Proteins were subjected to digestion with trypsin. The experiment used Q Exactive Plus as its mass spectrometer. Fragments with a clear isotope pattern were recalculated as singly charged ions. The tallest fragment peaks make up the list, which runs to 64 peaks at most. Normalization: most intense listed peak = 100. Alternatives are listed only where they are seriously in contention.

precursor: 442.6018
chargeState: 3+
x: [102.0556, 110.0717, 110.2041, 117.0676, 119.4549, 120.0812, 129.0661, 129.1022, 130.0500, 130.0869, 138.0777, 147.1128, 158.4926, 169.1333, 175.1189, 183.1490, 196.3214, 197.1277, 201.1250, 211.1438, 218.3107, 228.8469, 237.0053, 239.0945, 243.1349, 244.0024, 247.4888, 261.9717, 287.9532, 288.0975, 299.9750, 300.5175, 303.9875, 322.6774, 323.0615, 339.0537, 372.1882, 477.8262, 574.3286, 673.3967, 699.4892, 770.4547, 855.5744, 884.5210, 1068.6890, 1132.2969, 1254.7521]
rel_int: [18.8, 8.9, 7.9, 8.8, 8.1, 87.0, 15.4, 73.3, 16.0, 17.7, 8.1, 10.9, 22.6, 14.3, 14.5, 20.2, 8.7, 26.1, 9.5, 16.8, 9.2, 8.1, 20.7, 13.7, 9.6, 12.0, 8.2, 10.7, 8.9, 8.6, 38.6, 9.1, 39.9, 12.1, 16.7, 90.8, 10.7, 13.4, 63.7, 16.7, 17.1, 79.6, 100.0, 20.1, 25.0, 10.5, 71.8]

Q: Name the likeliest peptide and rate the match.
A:
* AGENVGVLLRGIK (99%)

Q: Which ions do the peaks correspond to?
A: imm E 102.0556, b2 129.0661, y1-H2O 129.1022, y1-NH3 130.0869, y1 147.1128, y9 2+ 477.8262, y6 699.4892, y8 855.5744, y10 1068.6890, y12 1254.7521

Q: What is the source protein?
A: Elongation factor Tu (tufA, P0A6N3), residues 271 to 283.